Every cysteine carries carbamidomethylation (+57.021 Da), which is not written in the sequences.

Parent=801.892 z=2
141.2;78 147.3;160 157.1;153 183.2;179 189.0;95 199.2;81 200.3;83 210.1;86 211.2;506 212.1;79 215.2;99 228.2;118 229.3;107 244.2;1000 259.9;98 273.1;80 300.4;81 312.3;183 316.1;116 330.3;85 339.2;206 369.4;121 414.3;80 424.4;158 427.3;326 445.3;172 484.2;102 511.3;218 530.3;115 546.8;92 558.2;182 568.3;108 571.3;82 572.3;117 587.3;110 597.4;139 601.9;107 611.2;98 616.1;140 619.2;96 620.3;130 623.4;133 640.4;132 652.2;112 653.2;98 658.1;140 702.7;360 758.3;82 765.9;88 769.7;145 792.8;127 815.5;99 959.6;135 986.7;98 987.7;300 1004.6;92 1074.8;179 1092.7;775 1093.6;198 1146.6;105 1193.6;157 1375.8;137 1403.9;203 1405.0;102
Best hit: AQPLTPEQDAEFTR
Reliability: highly likely, 90%
Lower-ranked matches: none
PTMs: none; Matched intensity: 27%; Bond coverage: 4 of 13; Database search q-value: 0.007; From protein: Glutamine--tRNA ligase (glnS, P56926); Organism: Deinococcus radiodurans; Observed mass: 1601.769 Da; Residues the ladder does not order: A1-Q2, P3-L4, P6-D9, A10-R14
Ions assigned: 183.2 = b2-NH3, 200.3 = b2, 511.3 = b5, 546.8 = y9²⁺, 597.4 = y10²⁺, 623.4 = y5, 702.7 = y12²⁺, 792.8 = prec-H2O²⁺, 1092.7 = y9, 1093.6 = y9 isotope, 1193.6 = y10, 1403.9 = y12, 1405.0 = y12 isotope

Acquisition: Cleaved with trypsin. The spectra were recorded with HCD fragmentation. Low-resolution MS/MS; allow 0.5 m/z on fragment masses.